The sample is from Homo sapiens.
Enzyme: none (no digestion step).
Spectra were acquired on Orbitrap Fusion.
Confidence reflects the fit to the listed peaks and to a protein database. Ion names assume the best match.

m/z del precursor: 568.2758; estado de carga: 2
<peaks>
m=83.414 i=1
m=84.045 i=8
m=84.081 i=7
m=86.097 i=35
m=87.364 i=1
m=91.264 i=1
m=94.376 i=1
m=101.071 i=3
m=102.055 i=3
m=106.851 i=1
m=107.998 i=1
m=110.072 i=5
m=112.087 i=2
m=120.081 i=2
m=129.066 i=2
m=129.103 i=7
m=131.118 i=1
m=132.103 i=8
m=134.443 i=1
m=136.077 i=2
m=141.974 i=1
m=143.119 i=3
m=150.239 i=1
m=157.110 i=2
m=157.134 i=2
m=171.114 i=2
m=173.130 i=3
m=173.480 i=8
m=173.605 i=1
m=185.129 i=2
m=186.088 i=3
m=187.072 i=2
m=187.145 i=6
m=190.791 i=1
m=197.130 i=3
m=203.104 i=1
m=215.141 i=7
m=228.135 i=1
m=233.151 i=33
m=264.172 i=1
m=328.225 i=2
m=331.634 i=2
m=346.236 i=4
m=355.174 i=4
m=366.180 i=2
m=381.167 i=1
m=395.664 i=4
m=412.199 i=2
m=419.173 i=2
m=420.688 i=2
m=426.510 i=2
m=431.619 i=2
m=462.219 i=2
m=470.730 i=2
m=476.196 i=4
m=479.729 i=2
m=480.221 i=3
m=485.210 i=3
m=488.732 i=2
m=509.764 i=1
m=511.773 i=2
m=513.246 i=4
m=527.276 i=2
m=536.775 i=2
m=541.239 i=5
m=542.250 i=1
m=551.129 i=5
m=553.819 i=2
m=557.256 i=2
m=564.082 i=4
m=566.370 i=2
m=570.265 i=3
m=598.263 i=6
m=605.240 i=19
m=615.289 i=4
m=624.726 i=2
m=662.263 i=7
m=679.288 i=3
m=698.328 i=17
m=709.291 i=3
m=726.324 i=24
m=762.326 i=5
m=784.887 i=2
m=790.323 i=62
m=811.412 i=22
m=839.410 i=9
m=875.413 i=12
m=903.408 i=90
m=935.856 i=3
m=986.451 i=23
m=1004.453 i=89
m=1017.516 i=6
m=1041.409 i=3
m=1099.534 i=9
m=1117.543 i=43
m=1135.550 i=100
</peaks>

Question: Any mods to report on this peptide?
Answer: Yes. Reportable: oxidation on M2.

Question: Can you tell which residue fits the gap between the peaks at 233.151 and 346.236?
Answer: Measured gap 113.085 versus residue mass 113.084: a match to leucine or isoleucine (L/I).

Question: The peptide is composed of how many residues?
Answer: The peptide is 10 residues long.

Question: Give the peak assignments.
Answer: 132.10 y1+, 233.15 y2+, 346.24 y3+, 419.17 b3+, 476.20 b4+, 605.24 b5+, 662.26 b6+, 331.63 b6++, 790.32 b7+, 395.66 b7++, 903.41 b8+, 1004.45 b9+, 215.14 y2-H2O+, 328.23 y3-H2O+, 355.17 b3-CH4SO+, 412.20 b4-CH4SO+, 541.24 b5-CH4SO+, 598.26 b6-CH4SO+, 726.32 b7-CH4SO+, 839.41 b8-CH4SO+, 986.45 b9-H2O+, 762.33 a7+, 875.41 a8+, 1135.55 prec+, 186.09 int(GQ), 187.07 int(GE), 84.05 Imm-E-H2O, 86.10 Imm-L/I, 101.07 Imm-Q, 102.06 Imm-E, 112.09 Imm-R-NH3

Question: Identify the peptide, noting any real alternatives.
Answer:
#1 RM(ox)DGEGQLTL (prob. 0.99)